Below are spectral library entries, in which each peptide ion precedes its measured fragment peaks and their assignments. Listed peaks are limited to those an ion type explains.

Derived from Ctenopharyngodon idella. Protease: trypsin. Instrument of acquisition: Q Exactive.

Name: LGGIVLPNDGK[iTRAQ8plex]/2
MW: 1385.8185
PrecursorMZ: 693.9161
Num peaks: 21
143.12 22 a2
171.11 19 b2
185.16 7 int IV-28
200.14 8 a3
213.16 16 int IV
228.13 91 b3
229.13 5 b3 13C
270.18 5 int GIV
305.21 15 cleaved tag
313.22 73 a4
327.20 61 int GGIV
341.22 41 b4
412.29 32 a5
417.73 16 y5^2+
440.29 26 b5
451.32 9 y1
508.34 52 y2
623.36 9 y3
737.40 9 y4
834.46 100 y5
947.54 18 y6
Certainty: firm